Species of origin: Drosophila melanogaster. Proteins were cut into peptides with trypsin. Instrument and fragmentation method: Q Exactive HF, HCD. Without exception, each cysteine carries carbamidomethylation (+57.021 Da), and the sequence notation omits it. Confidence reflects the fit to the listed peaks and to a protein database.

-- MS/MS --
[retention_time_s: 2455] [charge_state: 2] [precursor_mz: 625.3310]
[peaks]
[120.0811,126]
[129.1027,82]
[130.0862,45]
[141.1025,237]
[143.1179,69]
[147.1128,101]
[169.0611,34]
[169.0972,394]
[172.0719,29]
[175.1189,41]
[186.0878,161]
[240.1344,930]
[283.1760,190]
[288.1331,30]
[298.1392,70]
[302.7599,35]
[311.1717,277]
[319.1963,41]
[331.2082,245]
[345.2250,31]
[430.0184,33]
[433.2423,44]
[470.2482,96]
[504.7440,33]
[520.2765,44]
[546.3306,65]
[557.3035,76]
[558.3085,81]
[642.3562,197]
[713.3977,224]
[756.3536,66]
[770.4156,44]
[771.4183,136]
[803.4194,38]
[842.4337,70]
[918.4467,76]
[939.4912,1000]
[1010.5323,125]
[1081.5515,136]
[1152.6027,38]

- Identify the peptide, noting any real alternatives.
  PAAAPEAPVDVGR (confident)

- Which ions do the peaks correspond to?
  141.1025 [a2] | 169.0972 [b2] | 175.1189 [y1] | 240.1344 [b3] | 283.1760 [a4] | 298.1392 [internal-APE] | 311.1717 [b4] | 331.2082 [y3] | 470.2482 [y9^2] | 642.3562 [y6] | 713.3977 [y7] | 842.4337 [y8] | 939.4912 [y9] | 1010.5323 [y10] | 1152.6027 [y12]

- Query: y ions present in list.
  y1, y3, y6, y7, y8, y9, y10 and y12.

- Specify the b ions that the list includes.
  b2, b3 and b4.

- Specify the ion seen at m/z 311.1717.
  Assignment for m/z 311.1717: b4, i.e. the first 4 residues (PAAA), charge 1+.